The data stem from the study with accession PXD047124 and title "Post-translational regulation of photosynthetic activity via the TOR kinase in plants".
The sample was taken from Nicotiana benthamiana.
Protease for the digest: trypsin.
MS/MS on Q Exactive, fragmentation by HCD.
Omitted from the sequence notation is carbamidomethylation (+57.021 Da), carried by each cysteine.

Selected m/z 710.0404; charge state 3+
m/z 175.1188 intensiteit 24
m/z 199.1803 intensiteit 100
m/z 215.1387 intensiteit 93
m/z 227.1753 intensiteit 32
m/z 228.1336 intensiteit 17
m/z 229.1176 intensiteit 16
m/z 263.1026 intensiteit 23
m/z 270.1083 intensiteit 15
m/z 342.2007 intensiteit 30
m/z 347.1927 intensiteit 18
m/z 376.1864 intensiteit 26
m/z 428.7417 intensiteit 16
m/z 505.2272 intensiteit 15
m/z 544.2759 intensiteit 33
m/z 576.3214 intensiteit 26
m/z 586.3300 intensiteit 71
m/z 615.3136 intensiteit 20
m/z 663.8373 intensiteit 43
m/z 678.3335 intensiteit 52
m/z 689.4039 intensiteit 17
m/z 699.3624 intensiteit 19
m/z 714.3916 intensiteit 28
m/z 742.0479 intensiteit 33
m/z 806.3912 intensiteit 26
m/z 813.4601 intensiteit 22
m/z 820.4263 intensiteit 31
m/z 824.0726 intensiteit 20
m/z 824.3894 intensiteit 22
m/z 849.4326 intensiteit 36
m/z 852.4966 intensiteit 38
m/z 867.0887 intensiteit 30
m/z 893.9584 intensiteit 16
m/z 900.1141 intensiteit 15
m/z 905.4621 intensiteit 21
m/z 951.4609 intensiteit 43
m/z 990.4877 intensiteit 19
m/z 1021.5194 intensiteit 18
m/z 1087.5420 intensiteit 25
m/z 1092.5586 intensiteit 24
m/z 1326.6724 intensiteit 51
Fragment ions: a2 at 199.18, b2 at 227.18, b3 at 342.20, y3 at 347.19, internal LDF at 376.19, internal DFLE at 505.23, y11 2+ at 615.31, y12 2+ at 663.84, y13 2+ at 699.36, y15 2+ at 820.43, y16 2+ at 893.96, y17 2+ at 951.46, y9 at 1021.52, y10 at 1092.56, y12 at 1326.67
Interpretation: LLDFLEAPHAMTSELLAEK
How sure: almost certain
PTMs: none
Backbone bonds with an ion: 9 of 18